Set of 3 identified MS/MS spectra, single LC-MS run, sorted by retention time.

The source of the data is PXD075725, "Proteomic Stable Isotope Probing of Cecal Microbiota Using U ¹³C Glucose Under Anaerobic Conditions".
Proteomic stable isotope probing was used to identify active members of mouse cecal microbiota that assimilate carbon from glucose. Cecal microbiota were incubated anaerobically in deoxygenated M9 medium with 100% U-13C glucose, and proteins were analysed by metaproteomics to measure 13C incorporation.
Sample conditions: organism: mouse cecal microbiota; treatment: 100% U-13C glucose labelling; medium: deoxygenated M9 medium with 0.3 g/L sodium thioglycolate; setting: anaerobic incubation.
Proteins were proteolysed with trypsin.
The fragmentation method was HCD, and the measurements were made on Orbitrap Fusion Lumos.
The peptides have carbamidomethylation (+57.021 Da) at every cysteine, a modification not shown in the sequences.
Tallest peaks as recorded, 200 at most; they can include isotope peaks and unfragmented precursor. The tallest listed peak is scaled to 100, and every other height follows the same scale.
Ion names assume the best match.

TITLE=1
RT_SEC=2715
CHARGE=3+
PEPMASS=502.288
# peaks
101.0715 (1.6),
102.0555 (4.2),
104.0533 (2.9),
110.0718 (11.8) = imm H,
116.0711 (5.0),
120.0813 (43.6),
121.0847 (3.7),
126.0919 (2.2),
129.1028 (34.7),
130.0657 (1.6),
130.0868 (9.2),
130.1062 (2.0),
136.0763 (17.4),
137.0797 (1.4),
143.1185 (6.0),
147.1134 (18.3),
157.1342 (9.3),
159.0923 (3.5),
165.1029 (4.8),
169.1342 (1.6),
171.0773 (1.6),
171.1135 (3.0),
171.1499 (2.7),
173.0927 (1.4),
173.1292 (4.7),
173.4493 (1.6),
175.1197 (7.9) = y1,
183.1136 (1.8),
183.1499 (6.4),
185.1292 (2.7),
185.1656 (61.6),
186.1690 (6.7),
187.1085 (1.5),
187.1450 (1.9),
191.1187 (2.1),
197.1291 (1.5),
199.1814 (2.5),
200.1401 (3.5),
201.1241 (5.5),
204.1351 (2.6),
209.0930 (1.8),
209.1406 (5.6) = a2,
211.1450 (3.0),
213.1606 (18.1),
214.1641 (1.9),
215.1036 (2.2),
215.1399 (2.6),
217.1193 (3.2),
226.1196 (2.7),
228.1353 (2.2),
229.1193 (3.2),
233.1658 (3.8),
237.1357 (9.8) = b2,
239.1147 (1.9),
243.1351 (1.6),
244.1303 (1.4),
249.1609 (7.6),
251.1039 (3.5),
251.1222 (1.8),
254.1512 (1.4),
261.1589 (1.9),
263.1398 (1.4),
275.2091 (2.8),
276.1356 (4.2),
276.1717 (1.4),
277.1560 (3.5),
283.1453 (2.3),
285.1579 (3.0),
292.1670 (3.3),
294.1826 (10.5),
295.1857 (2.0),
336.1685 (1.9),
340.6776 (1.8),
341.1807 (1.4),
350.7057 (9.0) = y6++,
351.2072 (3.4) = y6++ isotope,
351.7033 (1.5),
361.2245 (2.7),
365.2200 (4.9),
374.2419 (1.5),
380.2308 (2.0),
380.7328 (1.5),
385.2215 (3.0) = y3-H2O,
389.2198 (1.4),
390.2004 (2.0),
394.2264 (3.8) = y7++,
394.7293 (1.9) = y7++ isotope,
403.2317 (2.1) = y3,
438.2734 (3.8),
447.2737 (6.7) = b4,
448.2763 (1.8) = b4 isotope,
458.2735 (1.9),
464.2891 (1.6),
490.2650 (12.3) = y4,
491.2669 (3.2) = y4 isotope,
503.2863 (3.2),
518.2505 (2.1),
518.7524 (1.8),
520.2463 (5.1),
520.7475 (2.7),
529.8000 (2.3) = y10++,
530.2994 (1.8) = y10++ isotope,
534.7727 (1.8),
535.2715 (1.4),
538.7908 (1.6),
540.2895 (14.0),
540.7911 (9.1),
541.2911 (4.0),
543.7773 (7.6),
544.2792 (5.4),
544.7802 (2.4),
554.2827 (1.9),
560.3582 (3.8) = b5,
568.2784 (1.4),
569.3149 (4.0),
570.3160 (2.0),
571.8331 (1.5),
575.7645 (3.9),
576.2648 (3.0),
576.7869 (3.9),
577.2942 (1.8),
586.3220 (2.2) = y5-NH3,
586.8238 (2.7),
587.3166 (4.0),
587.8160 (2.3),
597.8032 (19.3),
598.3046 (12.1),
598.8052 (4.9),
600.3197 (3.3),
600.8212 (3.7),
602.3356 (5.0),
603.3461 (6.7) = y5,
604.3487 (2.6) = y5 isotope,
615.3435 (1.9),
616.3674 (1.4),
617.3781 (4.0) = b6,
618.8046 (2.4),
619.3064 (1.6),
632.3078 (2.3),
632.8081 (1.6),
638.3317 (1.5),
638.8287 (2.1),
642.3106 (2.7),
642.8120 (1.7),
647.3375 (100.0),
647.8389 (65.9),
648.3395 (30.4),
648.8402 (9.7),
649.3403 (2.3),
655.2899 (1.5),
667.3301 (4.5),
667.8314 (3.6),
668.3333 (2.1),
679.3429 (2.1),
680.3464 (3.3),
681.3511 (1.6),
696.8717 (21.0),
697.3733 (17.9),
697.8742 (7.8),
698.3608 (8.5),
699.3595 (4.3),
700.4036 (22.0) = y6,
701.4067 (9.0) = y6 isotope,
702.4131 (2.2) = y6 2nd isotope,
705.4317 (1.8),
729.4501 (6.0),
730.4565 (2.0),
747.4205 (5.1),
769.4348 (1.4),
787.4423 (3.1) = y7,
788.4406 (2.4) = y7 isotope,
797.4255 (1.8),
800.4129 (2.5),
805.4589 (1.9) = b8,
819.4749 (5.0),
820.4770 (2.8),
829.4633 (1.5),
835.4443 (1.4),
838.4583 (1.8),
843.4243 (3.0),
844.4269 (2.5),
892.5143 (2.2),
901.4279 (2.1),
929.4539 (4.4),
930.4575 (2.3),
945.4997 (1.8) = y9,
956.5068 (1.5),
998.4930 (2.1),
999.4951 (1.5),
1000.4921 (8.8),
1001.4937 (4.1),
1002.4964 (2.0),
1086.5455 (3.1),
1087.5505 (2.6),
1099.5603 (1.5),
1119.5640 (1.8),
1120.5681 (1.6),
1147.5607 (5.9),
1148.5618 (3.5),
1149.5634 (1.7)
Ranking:
1. HVPILGTSPISIDR - 99%
Modifications: none | Intensity explained: 13% | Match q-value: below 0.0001

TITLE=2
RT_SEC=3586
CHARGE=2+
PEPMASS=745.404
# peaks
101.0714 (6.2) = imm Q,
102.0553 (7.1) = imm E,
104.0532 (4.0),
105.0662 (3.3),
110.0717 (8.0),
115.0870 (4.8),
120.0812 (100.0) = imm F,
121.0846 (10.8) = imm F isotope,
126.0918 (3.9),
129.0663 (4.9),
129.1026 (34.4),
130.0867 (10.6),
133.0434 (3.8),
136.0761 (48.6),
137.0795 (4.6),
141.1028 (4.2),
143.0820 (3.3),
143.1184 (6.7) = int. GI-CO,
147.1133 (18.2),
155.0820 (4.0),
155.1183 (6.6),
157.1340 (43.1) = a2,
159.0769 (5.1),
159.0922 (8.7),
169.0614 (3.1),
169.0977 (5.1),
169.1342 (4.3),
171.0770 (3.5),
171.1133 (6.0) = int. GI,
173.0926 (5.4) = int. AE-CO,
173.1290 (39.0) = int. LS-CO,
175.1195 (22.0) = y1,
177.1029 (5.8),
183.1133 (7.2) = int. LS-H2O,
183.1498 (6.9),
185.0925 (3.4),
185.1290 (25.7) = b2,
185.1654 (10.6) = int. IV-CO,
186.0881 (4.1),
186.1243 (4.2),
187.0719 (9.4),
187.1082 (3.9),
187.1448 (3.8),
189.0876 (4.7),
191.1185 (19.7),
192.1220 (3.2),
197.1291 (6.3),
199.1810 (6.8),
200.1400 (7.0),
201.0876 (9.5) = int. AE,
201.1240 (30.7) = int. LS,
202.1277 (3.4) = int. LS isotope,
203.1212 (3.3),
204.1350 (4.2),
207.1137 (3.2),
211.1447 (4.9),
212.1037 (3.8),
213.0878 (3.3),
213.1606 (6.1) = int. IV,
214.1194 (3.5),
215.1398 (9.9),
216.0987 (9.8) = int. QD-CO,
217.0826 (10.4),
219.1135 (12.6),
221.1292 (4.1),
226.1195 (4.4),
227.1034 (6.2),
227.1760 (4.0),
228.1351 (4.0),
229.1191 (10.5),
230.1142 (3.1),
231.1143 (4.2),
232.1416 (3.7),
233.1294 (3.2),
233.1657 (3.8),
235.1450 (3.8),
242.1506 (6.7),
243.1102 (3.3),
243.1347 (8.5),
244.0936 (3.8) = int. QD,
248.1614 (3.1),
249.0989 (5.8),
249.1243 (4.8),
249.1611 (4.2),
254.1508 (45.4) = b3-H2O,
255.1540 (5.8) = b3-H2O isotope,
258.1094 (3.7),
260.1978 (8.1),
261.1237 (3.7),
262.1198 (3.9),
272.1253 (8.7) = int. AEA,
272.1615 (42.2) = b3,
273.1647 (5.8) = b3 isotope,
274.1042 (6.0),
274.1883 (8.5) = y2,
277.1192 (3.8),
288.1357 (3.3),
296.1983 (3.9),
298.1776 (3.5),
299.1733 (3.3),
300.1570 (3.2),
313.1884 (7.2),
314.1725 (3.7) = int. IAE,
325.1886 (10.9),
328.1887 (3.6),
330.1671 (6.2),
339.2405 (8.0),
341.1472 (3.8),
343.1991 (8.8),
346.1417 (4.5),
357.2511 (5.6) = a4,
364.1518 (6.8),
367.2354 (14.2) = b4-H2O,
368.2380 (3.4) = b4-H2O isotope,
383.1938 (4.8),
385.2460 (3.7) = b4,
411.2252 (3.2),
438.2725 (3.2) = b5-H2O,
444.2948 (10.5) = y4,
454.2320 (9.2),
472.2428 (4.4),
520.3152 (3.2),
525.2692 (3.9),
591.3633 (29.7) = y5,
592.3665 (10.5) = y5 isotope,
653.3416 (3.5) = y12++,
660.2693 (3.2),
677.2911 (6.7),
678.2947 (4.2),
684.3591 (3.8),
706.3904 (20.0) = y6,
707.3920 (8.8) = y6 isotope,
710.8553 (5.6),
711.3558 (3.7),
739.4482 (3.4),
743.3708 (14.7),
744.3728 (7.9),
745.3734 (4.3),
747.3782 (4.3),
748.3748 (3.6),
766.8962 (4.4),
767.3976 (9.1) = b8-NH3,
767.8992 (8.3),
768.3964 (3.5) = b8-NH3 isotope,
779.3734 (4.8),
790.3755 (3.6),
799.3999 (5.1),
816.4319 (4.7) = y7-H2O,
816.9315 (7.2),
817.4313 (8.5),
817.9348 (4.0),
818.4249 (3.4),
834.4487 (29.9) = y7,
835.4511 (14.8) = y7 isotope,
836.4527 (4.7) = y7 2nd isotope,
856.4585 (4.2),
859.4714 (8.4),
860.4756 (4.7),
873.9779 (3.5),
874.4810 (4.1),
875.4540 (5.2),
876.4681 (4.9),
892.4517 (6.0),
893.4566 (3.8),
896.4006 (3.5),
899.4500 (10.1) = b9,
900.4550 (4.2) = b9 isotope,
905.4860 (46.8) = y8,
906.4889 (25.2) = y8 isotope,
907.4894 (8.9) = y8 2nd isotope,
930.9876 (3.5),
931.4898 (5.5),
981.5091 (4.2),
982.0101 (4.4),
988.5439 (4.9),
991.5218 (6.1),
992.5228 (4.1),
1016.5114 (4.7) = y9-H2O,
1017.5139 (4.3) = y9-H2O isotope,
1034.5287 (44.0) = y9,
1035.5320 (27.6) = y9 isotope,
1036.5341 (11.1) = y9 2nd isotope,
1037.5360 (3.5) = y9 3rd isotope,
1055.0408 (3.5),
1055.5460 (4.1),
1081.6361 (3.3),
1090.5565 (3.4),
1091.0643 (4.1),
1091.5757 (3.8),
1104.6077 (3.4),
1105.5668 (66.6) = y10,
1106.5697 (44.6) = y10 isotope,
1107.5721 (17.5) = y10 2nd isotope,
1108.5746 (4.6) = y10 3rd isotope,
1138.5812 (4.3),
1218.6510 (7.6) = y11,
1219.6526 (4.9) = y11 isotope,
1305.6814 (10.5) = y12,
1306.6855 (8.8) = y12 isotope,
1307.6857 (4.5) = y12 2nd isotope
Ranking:
1. ALSIAEAQDFGIVR - 99%
Modifications: none | Intensity explained: 56% | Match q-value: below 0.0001

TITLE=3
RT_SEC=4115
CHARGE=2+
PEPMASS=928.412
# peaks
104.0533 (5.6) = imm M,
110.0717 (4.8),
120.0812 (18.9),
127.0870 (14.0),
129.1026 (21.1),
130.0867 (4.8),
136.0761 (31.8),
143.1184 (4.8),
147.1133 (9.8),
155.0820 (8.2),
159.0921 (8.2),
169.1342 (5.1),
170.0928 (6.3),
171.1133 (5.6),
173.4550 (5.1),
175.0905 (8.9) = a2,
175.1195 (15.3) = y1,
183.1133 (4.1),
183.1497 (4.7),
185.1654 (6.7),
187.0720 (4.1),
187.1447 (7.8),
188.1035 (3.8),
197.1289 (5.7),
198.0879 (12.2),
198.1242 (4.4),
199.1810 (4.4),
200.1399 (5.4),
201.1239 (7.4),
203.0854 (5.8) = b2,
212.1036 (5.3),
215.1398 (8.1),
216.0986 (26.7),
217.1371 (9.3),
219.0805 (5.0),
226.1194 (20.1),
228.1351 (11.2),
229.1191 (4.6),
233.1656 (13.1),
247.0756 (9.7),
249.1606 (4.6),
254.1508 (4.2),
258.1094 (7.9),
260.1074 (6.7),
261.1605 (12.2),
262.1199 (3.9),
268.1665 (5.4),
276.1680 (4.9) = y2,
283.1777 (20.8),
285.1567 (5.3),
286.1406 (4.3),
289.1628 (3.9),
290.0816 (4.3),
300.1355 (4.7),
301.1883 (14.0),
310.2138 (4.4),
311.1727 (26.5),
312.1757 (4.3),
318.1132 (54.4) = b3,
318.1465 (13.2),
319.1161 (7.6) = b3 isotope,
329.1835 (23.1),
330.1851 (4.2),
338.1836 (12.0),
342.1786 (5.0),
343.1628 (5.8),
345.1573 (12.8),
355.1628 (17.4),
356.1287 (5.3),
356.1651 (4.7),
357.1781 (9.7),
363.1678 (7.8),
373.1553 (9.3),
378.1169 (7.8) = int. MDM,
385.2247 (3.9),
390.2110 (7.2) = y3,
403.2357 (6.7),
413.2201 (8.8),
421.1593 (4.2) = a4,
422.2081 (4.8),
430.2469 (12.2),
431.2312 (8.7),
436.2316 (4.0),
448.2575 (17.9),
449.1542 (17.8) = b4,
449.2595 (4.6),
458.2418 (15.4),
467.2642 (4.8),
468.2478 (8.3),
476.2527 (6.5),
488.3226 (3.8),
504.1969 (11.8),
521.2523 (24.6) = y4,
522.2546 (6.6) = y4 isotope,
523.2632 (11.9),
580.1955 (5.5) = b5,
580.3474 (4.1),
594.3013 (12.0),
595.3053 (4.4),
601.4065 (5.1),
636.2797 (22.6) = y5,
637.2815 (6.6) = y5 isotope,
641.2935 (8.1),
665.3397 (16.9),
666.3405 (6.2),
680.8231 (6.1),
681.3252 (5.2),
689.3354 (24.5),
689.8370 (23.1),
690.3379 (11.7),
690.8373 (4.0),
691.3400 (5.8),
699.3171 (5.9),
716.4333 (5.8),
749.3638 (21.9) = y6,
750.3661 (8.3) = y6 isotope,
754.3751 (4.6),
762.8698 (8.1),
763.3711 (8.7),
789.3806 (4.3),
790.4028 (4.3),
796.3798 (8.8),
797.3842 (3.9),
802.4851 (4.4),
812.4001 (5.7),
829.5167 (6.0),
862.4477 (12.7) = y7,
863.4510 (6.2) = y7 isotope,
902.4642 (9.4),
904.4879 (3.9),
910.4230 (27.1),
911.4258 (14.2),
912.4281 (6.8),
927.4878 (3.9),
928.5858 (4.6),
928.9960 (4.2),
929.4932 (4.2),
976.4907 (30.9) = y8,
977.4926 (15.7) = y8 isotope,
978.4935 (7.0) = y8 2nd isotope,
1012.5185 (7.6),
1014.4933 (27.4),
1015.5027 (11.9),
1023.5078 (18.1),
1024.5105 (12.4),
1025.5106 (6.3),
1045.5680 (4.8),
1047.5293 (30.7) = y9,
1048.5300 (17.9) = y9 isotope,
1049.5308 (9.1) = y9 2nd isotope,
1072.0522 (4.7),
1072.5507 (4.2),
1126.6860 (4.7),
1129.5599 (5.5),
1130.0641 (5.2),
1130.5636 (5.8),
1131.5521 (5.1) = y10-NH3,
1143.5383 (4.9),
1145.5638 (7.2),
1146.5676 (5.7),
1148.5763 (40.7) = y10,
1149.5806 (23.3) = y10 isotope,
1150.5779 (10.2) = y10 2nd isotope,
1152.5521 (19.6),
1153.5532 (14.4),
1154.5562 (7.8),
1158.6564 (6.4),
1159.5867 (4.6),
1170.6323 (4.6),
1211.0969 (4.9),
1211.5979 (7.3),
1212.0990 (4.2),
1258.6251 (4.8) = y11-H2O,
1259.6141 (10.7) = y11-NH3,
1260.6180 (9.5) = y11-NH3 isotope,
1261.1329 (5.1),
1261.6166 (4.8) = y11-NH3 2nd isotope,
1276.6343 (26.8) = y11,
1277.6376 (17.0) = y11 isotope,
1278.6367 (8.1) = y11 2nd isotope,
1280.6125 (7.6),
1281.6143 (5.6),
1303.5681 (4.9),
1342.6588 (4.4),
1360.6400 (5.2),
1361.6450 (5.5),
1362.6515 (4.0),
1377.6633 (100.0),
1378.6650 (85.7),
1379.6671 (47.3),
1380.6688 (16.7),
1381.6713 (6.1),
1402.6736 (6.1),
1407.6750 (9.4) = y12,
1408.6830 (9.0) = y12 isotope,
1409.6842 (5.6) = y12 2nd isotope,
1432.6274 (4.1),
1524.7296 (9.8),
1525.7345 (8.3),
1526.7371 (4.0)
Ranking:
1. AMDMMQTANLLDMNTR - 99%
Modifications: none | Intensity explained: 26% | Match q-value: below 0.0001
Another precursor seems to contribute: GGTLFPQEINMAASFNR (2+, m/z 926.95): 216.0986 is b3, 289.1628 is y2, 329.1835 is b4, 436.2316 is y3, 476.2527 is b5, 523.2632 is y4, 594.3013 is y5, 665.3397 is y6, 796.3798 is y7, 910.4230 is y8, 1023.5078 is y9, 1152.5521 is y10, 1280.6125 is y11, 1377.6633 is y12, 1524.7296 is y13